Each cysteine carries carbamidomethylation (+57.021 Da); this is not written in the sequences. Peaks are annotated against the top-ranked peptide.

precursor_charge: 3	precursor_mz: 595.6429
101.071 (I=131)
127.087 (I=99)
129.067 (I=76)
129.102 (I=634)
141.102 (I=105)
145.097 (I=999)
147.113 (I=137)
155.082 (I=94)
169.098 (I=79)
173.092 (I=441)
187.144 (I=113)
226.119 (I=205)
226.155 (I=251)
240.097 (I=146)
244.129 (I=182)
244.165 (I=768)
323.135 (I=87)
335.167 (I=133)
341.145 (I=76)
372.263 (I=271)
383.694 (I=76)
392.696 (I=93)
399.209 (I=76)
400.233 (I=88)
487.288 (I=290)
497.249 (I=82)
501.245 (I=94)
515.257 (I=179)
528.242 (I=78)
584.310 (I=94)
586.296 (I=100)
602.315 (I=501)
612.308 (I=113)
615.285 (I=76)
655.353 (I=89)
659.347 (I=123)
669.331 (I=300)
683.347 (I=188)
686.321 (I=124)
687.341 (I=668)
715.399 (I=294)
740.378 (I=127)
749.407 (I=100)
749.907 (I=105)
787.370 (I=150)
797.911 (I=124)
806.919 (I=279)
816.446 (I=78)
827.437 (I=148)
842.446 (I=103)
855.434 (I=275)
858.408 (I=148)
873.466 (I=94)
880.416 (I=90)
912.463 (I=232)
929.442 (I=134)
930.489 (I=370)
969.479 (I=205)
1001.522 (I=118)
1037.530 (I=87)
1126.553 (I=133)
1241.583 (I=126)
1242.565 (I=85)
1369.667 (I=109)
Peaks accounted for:
ion	m/z
y1 +K	147.113
y2 +P	244.165
y3 +K	372.263
y4 +D	487.288
y5 +D	602.315
y6 +L	715.399
y7 +T	816.446
y8 +G	873.466
y9 +G	930.489
y10 +A	1001.522
y15++	749.407
y16++ +D	806.919
y17++ +A	842.446
b2 +TA	173.092
b5 +DGR	501.245
b7 +VS	687.341
b8++ +P	392.696
b9 +A	855.434
b10 +G	912.463
b11 +G	969.479
y1-H2O	129.102
y2-H2O	226.155
y5-H2O	584.310
y16-H2O++	797.911
b2-H2O	155.082
b7-H2O	669.331
b7-H2O++	335.167
b8-H2O++	383.694
a2	145.097
a7	659.347
a9	827.437
internal-AG-CO	101.071
internal-AG	129.067
internal-PA-CO	141.102
internal-PA	169.098
internal-PAG	226.119
internal-DK	244.129
internal-GRVS	400.233
y15++ 13C	749.907
Potential peptides:
#1 TADGRVSPAGGTLDDKPK 99%
Precursor mass error: +0.2 ppm
Matched intensity: 77%
Bonds covered: 15 of 17
Observed mass: 1783.907 Da

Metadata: Sample conditions: run type: standard. Peptide fragmentation: HCD. The peptides are synthetic standards.